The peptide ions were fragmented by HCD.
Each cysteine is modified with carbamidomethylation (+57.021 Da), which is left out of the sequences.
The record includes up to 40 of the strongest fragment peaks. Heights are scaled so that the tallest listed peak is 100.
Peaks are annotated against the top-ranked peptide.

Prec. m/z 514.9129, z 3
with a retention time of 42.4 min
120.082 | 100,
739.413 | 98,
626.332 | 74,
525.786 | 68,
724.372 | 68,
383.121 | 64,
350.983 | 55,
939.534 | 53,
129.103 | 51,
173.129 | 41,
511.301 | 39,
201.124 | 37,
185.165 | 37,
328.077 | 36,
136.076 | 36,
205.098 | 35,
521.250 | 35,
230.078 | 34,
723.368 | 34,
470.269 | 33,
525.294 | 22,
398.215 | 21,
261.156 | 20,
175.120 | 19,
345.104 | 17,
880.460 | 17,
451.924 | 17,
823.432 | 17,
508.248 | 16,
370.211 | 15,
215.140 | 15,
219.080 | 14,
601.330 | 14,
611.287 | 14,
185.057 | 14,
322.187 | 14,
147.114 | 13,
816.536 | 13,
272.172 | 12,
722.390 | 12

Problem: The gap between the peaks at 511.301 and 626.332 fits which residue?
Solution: Taking the difference yields 115.031, in agreement with aspartate (D), residue mass 115.027.

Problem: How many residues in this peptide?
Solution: The peptide is 13 residues long.

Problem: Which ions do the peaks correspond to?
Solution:
129.103	y1-H2O
147.114	y1
173.129	internal SI-CO
201.124	internal SI
230.078	b2
261.156	y2
328.077	b3-NH3
345.104	b3
370.211	y6++
398.215	y3
470.269	y8++
511.301	y4
525.294	y9-H2O++
525.786	y9-NH3++
626.332	y5
722.390	y6-NH3
739.413	y6
939.534	y8

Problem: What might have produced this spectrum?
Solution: DNDMQSILDLHNK, very high

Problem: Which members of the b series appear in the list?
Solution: b2 and b3.